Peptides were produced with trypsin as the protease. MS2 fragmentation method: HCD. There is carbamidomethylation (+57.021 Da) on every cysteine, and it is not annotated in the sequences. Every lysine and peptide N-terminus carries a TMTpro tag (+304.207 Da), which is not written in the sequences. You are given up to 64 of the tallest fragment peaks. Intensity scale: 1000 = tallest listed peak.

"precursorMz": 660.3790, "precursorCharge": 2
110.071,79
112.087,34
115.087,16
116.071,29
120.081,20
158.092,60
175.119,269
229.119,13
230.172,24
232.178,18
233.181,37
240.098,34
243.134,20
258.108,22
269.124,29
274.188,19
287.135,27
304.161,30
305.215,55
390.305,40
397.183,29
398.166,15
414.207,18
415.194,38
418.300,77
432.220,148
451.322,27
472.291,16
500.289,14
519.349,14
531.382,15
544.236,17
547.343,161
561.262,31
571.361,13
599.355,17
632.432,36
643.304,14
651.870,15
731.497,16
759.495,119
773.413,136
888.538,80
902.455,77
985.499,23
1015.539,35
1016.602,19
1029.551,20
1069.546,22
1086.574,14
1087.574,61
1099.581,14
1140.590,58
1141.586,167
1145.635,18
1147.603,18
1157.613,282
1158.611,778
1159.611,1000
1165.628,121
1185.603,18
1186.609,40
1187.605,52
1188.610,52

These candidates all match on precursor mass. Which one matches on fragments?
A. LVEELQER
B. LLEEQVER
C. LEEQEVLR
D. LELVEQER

LELVEQER, candidate D.

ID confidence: 0.99
Fragment annotation: y1 175.12 | y2 304.16 | y3 432.22 | y4 561.26 | y6 773.41 | y7 902.46 | b1 418.30 | b2 547.34 | b4 759.50 | b5 888.54 | b6 1016.60 | b7 1145.64 | y1-17 158.09 | y2-17 287.14 | y3-18 414.21 | y3-17 415.19 | y4-17 544.24 | y5-17 643.30 | a1 390.31 | a2 519.35 | a3 632.43 | a4 731.50 | p-17^2 651.87 | imm R-17 112.09 | tag ion 305.22